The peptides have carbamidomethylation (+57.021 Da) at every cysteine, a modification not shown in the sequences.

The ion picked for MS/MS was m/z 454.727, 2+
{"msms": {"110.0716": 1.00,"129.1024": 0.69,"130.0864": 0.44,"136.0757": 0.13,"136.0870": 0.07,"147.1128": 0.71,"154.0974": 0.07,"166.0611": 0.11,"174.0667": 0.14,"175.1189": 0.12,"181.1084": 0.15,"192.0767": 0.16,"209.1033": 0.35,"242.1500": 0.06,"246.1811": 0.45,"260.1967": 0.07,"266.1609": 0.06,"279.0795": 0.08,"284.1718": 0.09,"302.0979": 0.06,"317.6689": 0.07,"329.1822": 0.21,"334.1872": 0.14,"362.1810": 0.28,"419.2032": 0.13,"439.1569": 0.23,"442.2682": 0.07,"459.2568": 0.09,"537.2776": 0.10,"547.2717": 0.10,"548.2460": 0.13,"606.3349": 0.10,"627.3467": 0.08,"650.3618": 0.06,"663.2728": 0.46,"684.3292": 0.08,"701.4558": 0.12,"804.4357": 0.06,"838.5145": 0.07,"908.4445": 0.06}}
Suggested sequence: [Gln->pyro-Glu]-QIHGEDVK (prob. 99%)
PTMs: cyclisation to pyroglutamate on the N-terminus
Share of listed intensity explained: 65%
Organism: Trichoplusia ni
Observed mass: 907.439 Da
Labelled peaks:
110.0716	immonium H
129.1024	y(1)-H2O
130.0864	y(1)-NH3
147.1128	y(1)
246.1811	y(2)
302.0979	GED internal
334.1872	a(3)
362.1810	b(3)
419.2032	b(4)
439.1569	HGED internal
547.2717	y(5)
548.2460	b(5)
663.2728	b(6)
684.3292	y(6)
908.4445	p

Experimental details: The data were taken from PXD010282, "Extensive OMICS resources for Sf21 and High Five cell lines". Species in the dataset: Spodoptera frugiperda and Trichoplusia ni. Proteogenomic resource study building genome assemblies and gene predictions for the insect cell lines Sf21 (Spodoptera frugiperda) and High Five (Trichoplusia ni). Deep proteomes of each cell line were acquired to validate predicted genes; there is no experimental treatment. Recorded for this sample: strain: Sf21; material: cells; extract: tryptic peptides, high pH reversed-phase prefractionated; method: MaxQuant Andromeda peak list, HCD FTMS. The digestion used trypsin. Where isotope peaks gave a fragment's charge, it was converted to its singly charged m/z.